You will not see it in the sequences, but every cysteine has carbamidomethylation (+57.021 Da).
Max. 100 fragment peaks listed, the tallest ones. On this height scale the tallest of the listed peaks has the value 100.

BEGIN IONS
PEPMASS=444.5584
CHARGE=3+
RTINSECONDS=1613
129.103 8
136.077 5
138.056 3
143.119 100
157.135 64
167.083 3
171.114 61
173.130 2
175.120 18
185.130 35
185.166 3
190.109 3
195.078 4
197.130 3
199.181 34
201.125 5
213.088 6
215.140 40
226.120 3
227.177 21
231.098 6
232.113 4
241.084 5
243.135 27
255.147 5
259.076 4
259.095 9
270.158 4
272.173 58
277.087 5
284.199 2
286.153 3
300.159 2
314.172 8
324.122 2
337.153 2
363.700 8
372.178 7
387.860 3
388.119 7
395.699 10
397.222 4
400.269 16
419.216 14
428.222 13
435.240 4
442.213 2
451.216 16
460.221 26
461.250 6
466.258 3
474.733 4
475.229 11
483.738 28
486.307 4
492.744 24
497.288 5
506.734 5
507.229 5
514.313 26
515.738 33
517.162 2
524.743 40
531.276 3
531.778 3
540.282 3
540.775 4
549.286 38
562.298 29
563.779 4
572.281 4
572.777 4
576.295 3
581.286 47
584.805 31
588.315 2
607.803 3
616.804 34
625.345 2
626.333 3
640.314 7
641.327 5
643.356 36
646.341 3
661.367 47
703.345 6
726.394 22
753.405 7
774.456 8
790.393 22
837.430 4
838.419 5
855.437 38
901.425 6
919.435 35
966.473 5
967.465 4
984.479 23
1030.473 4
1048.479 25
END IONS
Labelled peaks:
m/z 175.12: y1 +R
m/z 272.17: y2 +P
m/z 400.27: y3 +K
m/z 514.31: y4 +N
m/z 643.36: y5 +E
m/z 790.39: y6 +M[Oxidation]
m/z 395.70: y6(2+)
m/z 919.44: y7 +E
m/z 460.22: y7(2+)
m/z 1048.48: y8 +E
m/z 524.74: y8(2+)
m/z 581.29: y9(2+) +L
m/z 387.86: y9(3+)
m/z 616.80: y10(2+) +A
m/z 171.11: b2 +VA
m/z 284.20: b3 +L
m/z 255.15: y2-NH3
m/z 497.29: y4-NH3
m/z 625.35: y5-H2O
m/z 626.33: y5-NH3
m/z 726.39: y6-CH4SO
m/z 363.70: y6-CH4SO(2+)
m/z 855.44: y7-CH4SO
m/z 901.43: y7-H2O
m/z 428.22: y7-CH4SO(2+)
m/z 451.22: y7-H2O(2+)
m/z 984.48: y8-CH4SO
m/z 1030.47: y8-H2O
m/z 492.74: y8-CH4SO(2+)
m/z 515.74: y8-H2O(2+)
m/z 549.29: y9-CH4SO(2+)
m/z 572.28: y9-H2O(2+)
m/z 572.78: y9-NH3(2+)
m/z 584.81: y10-CH4SO(2+)
m/z 607.80: y10-H2O(2+)
m/z 143.12: a2
m/z 157.14: int AL-CO
m/z 185.13: int AL
m/z 215.14: int LE-CO
m/z 231.10: int EE-CO
m/z 241.08: int EE-H2O
m/z 243.14: int LE
m/z 259.08: int EM[Oxidation]-H2O
m/z 259.10: int EE
m/z 277.09: int EM[Oxidation]
m/z 314.17: int ALE
m/z 372.18: int LEE
Interpretation: VALEEM[Oxidation]ENKPR [firm]
Mods: oxidation on M6 | Chemical formula: C55H94N16O20S | Theoretical neutral mass: 1330.6551 Da

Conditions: The enzyme used for digestion was trypsin. For these measurements the instrument was Orbitrap Exploris 480 and fragmentation was done by HCD.